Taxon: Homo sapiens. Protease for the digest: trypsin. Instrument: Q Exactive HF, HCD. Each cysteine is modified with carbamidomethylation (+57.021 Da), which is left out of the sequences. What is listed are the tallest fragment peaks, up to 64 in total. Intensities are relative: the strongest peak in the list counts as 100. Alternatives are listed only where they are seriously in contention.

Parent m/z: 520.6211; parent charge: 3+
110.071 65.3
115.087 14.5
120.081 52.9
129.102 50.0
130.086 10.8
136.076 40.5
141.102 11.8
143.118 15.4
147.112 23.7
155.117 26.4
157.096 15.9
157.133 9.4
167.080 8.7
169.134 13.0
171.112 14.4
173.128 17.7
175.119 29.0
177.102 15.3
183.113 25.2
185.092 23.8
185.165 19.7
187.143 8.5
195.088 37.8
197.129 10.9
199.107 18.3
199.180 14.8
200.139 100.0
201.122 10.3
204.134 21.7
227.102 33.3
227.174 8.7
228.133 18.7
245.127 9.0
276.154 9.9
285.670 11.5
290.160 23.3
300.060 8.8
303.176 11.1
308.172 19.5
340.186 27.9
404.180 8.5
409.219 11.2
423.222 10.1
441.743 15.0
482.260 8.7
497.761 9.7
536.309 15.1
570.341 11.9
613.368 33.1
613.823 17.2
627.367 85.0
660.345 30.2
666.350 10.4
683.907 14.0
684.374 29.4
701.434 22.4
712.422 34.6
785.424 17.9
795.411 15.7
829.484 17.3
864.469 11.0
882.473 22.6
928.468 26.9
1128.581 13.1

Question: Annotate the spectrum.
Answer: y1 +R (175.119) | y3 +GA (303.176) | y6 +PAV (570.341) | y6++ (285.670) | y8 +GG (684.374) | y9 +T (785.424) | y10 +P (882.473) | y10++ (441.743) | b5 (482.260) | y10-H2O (864.469) | a2 (115.087)

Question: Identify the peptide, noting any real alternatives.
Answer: AAPELPVPTGGPAVGAR
Chance of being right: 99%
Not ruled out: none

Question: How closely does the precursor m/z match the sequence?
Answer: The computed m/z is 520.6229; the error is therefore -3.4 ppm.

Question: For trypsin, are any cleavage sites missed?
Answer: The peptide contains none.

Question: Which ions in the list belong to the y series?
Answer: y1, y3, y6, y8, y9 and y10.

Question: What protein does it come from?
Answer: V-type proton ATPase subunit B, brain isoform (ATP6V1B2, P21281), residues 13 to 29.